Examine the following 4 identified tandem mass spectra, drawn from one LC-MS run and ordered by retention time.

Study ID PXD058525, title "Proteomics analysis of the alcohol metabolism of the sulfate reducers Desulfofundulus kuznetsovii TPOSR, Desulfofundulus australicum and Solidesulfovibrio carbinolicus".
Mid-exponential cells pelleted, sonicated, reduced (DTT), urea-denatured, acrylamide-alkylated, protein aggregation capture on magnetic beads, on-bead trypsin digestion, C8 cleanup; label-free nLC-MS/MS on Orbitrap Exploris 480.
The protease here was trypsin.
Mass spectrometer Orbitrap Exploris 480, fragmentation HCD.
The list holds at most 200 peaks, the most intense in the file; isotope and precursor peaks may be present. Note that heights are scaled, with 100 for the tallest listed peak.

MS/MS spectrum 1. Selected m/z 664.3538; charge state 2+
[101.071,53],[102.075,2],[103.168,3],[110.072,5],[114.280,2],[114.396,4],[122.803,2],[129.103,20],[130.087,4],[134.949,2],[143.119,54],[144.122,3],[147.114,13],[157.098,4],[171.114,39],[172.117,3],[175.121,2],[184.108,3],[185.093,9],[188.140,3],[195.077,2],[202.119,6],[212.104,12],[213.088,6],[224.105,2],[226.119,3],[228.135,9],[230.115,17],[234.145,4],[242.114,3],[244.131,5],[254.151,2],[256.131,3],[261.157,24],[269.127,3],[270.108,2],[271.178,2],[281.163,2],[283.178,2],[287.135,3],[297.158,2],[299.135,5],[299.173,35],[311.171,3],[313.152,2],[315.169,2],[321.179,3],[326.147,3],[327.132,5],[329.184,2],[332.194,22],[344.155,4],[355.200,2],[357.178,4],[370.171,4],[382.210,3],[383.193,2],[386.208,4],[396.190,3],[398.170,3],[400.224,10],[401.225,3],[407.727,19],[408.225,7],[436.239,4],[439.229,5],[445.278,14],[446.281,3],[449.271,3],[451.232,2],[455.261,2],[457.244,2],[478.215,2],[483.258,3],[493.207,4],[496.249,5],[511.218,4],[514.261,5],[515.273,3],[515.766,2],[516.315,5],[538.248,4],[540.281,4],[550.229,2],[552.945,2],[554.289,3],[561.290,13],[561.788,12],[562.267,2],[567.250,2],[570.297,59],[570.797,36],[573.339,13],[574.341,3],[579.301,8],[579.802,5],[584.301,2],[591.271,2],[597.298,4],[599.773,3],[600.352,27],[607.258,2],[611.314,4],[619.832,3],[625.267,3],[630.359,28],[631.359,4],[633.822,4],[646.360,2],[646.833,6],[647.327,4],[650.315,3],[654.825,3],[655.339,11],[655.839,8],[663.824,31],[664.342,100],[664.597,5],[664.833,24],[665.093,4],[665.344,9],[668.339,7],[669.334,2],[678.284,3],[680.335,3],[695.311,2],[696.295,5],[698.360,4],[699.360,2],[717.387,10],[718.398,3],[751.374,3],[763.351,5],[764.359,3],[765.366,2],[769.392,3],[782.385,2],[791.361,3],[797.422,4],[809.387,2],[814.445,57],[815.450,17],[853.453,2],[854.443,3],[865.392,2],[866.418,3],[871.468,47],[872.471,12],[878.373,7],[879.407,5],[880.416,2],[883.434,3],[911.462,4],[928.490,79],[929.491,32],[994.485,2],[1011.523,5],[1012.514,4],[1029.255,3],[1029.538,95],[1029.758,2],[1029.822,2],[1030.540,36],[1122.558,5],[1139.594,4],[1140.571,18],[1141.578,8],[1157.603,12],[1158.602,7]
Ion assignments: 147.11 = y1; 261.16 = y2; 332.19 = y3; 445.28 = y4; 516.32 = y5; 573.34 = y6; 630.36 = y7; 717.39 = y8; 814.45 = y9; 407.73 = y9(2+); 871.47 = y10; 436.24 = y10(2+); 928.49 = y11; 1029.54 = y12; 515.27 = y12(2+); 1157.60 = y13; 579.30 = y13(2+); 171.11 = b2; 299.17 = b3; 400.22 = b4; 457.24 = b5; 514.26 = b6; 611.31 = b7; 883.43 = b11; 129.10 = y1-H2O; 130.09 = y1-NH3; 244.13 = y2-NH3; 315.17 = y3-NH3; 797.42 = y9-NH3; 853.45 = y10-H2O; 854.44 = y10-NH3; 911.46 = y11-NH3; 1011.52 = y12-H2O; 1012.51 = y12-NH3; 1139.59 = y13-H2O; 1140.57 = y13-NH3; 570.30 = y13-H2O(2+); 619.83 = y14-H2O(2+); 281.16 = b3-H2O; 382.21 = b4-H2O; 383.19 = b4-NH3; 439.23 = b5-H2O; 496.25 = b6-H2O; 680.34 = b8-H2O; 143.12 = a2; 271.18 = a3; 157.10 = internal PS-CO; 185.09 = internal PS; 202.12 = internal QT-CO; 212.10 = internal GGP; 224.11 = internal GPS-H2O; 228.14 = internal VQ; 230.12 = internal QT; 242.11 = internal GPS; 269.13 = internal QTG-H2O; 287.14 = internal QTG; 299.14 = internal GGPS; 311.17 = internal VQT-H2O; 313.15 = internal TGGP; 329.18 = internal VQT; 344.16 = internal QTGG; 370.17 = internal PSGGA; 386.21 = internal VQTG; 483.26 = internal PSGGAL; 101.07 = imm Q; 102.08 = imm Q M+1; 144.12 = a2 M+1; 172.12 = b2 M+1; 401.23 = b4 M+1; 408.23 = y9(2+) M+1; 446.28 = y4 M+1; 570.80 = y13-H2O(2+) M+1; 574.34 = y6 M+1; 579.80 = y13(2+) M+1; 631.36 = y7 M+1; 718.40 = y8 M+1; 815.45 = y9 M+1; 872.47 = y10 M+1; 929.49 = y11 M+1; 1030.54 = y12 M+1; 1141.58 = y13-NH3 M+1; 1158.60 = y13 M+1
Possible sequences:
- AVQTGGPSGGALANK, high
Mods: none | Calculated monoisotopic mass: 1326.6892 Da | Bonds covered: 13 of 14 | Source protein: NADH-quinone oxidoreductase subunit F (C3Y92_00835, A0A4P6HFD4)

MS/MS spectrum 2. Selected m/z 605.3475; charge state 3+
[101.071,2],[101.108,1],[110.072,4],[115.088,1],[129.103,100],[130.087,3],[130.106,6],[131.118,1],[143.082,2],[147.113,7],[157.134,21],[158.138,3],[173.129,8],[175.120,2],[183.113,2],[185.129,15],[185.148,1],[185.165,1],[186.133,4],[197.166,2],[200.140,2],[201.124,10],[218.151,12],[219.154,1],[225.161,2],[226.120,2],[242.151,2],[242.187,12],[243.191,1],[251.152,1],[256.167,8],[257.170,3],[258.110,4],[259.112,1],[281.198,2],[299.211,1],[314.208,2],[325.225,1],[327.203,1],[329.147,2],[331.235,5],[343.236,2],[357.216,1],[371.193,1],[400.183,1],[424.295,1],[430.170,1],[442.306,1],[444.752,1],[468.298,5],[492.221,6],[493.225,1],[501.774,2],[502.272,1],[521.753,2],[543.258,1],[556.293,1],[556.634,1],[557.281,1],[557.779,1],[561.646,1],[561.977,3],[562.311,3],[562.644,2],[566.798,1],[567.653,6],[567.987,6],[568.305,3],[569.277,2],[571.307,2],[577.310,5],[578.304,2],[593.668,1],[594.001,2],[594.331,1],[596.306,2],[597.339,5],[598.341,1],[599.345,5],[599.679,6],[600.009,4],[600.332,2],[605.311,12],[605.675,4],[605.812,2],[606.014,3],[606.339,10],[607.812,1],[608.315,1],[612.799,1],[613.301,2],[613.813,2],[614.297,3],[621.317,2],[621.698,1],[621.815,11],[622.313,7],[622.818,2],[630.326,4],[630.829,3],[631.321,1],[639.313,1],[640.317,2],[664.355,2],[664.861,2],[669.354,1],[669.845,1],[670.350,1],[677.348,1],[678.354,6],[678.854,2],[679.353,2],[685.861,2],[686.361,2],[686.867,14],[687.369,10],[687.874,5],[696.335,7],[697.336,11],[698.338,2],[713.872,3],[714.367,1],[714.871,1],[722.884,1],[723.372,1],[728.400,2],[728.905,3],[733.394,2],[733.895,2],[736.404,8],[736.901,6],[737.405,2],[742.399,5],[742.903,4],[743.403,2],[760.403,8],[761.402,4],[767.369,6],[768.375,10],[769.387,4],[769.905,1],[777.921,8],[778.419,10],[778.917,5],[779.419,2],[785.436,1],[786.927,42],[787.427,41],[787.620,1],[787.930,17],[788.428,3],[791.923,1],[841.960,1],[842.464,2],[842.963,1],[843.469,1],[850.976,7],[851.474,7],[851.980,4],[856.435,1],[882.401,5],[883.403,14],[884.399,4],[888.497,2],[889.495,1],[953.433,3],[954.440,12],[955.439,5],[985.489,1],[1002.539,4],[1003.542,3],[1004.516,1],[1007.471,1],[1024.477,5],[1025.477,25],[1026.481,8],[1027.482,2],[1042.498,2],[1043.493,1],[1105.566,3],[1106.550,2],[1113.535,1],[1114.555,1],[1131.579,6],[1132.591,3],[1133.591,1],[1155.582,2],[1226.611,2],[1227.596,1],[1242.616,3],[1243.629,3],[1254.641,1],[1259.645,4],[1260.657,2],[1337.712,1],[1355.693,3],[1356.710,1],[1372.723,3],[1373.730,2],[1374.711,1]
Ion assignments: 147.11 = y1; 218.15 = y2; 331.24 = y3; 468.30 = y4; 597.34 = y5; 760.40 = y6; 888.50 = y7; 444.75 = y7(2+); 1002.54 = y8; 501.77 = y8(2+); 1131.58 = y9; 1259.65 = y10; 630.33 = y10(2+); 1372.72 = y11; 686.87 = y11(2+); 736.40 = y12(2+); 786.93 = y13(2+); 850.98 = y14(2+); 567.65 = y14(3+); 242.19 = b2; 343.24 = b3; 442.31 = b4; 742.40 = b12(2+); 129.10 = y1-H2O; 130.09 = y1-NH3; 200.14 = y2-H2O; 201.12 = y2-NH3; 314.21 = y3-NH3; 1114.56 = y9-NH3; 1242.62 = y10-NH3; 621.32 = y10-H2O(2+); 621.82 = y10-NH3(2+); 1355.69 = y11-NH3; 678.35 = y11-NH3(2+); 777.92 = y13-H2O(2+); 778.42 = y13-NH3(2+); 842.46 = y14-NH3(2+); 225.16 = b2-NH3; 325.23 = b3-H2O; 424.30 = b4-H2O; 664.86 = b11-H2O(2+); 733.39 = b12-H2O(2+); 733.90 = b12-NH3(2+); 599.35 = p-H2O(3+); 242.15 = internal LQ; 251.15 = internal HI; 258.11 = internal QE; 371.19 = internal LQE; 543.26 = internal YEHI; 101.07 = imm Q; 101.11 = imm K; 110.07 = imm H; 130.11 = y1-H2O M+1; 219.15 = y2 M+1; 243.19 = b2 M+1; 259.11 = internal QE M+1; 502.27 = y8(2+) M+1; 567.99 = y14(3+) M+1; 598.34 = y5 M+1; 599.68 = p-H2O(3+) M+1; 600.01 = p-H2O(3+) M+2; 622.31 = y10-NH3(2+) M+1; 622.82 = y10-NH3(2+) M+2; 630.83 = y10(2+) M+1; 678.85 = y11-NH3(2+) M+1; 679.35 = y11-NH3(2+) M+2; 687.37 = y11(2+) M+1; 687.87 = y11(2+) M+2; 736.90 = y12(2+) M+1; 737.41 = y12(2+) M+2; 742.90 = b12(2+) M+1; 743.40 = b12(2+) M+2; 761.40 = y6 M+1; 778.92 = y13-NH3(2+) M+1; 779.42 = y13-NH3(2+) M+2; 787.43 = y13(2+) M+1; 787.93 = y13(2+) M+2; 788.43 = y13(2+) M+3; 842.96 = y14-NH3(2+) M+1; 843.47 = y14-NH3(2+) M+2; 851.47 = y14(2+) M+1; 851.98 = y14(2+) M+2; 889.50 = y7 M+1; 1003.54 = y8 M+1; 1132.59 = y9 M+1; 1133.59 = y9 M+2; 1243.63 = y10-NH3 M+1; 1260.66 = y10 M+1; 1373.73 = y11 M+1
Possible sequences:
- LKTVLQENKYEHIAK, high
Mods: none | Calculated monoisotopic mass: 1813.0098 Da | Bonds covered: 14 of 14 | Source protein: Phosphoenolpyruvate synthase (C3Y92_12885, A0A4P6HLI7)
Likely also present: AIAADAGATYER [z=2] - 175.12 = y1; 185.13 = b2; 256.17 = b3; 327.20 = b4; 639.31 = y5; 696.34 = y6; 767.37 = y7; 882.40 = y8; 953.43 = y9; 1024.48 = y10

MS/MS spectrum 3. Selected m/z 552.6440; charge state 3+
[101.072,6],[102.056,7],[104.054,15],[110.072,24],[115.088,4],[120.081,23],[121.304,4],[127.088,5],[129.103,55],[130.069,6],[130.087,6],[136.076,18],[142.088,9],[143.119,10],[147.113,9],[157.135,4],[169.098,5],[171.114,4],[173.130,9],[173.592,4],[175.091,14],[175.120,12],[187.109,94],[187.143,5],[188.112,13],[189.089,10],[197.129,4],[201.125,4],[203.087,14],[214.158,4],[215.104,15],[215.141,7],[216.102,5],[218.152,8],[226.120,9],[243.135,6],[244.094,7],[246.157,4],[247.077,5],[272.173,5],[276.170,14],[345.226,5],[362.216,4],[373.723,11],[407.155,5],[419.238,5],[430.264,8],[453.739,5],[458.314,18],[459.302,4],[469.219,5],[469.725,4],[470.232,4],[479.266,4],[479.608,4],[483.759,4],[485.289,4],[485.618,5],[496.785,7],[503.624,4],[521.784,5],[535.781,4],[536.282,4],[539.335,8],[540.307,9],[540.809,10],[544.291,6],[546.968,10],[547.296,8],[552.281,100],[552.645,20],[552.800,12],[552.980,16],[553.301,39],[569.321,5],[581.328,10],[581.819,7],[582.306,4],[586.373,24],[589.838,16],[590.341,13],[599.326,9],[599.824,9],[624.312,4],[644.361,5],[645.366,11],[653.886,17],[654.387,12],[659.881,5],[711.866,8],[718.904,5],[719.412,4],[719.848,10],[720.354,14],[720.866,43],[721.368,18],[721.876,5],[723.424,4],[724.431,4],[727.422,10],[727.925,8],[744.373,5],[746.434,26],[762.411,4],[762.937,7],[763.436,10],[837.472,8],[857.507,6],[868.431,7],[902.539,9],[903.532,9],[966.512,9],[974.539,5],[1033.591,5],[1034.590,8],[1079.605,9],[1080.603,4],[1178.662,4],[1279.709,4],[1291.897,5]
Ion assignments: 175.12 = y1; 246.16 = y2; 345.23 = y3; 458.31 = y4; 586.37 = y5; 723.42 = y6; 362.22 = y6(2+); 837.47 = y7; 419.24 = y7(2+); 966.51 = y8; 483.76 = y8(2+); 1079.61 = y9; 540.31 = y9(2+); 1178.66 = y10; 589.84 = y10(2+); 653.89 = y11(2+); 727.42 = y12(2+); 762.94 = y13(2+); 203.09 = b2; 535.78 = b9(2+); 581.33 = y10-NH3(2+); 645.37 = y11-NH3(2+); 718.90 = y12-NH3(2+); 175.09 = a2; 546.97 = p-NH3(3+); 552.65 = p(3+); 101.07 = imm Q; 102.06 = imm E; 104.05 = imm M; 110.07 = imm H; 120.08 = imm F; 536.28 = b9(2+) M+1; 540.81 = y9(2+) M+1; 552.98 = p(3+) M+1; 590.34 = y10(2+) M+1; 654.39 = y11(2+) M+1; 719.41 = y12-NH3(2+) M+1; 727.93 = y12(2+) M+1; 763.44 = y13(2+) M+1; 1080.60 = y9 M+1
Possible sequences:
- MAFKVLENHQLVAR, high
Mods: none | Calculated monoisotopic mass: 1654.8977 Da | Bonds covered: 13 of 13 | Source protein: Large ribosomal subunit protein bL17 (rplQ, A0A4P6HNR9)

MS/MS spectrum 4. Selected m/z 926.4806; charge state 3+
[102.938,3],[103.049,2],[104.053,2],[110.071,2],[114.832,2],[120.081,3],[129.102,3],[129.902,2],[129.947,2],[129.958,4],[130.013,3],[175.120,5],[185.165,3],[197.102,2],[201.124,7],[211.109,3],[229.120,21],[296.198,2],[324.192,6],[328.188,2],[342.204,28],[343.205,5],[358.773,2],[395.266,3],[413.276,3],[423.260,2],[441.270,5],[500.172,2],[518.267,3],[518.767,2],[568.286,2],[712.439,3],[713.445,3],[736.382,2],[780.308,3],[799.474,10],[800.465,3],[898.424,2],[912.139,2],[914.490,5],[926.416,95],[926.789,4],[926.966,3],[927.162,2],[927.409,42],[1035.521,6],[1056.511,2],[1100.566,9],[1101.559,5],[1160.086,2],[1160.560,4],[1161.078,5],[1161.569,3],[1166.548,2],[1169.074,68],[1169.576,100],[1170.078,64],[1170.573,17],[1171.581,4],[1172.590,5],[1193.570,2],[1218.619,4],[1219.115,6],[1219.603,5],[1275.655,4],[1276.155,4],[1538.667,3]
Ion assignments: 175.12 = y1; 712.44 = y6; 799.47 = y7; 914.49 = y8; 1100.57 = y10; 1169.07 = y22(2+); 1218.62 = y23(2+); 229.12 = b2; 342.20 = b3; 441.27 = b4; 1160.09 = y22-H2O(2+); 1160.56 = y22-NH3(2+); 211.11 = b2-H2O; 324.19 = b3-H2O; 423.26 = b4-H2O; 201.12 = a2; 413.28 = a4; 568.29 = internal PEANR; 104.05 = imm M; 343.21 = b3 M+1; 1169.58 = y22(2+) M+1; 1170.08 = y22(2+) M+2; 1170.57 = y22(2+) M+3; 1219.12 = y23(2+) M+1
Possible sequences:
- EVLVPEANRPEVAAMAGEDSPEVLVR, fairly high
Mods: none | Calculated monoisotopic mass: 2776.4065 Da | Bonds covered: 8 of 25 | Source protein: endopeptidase La (C3Y92_15605, A0A4P6HMW2)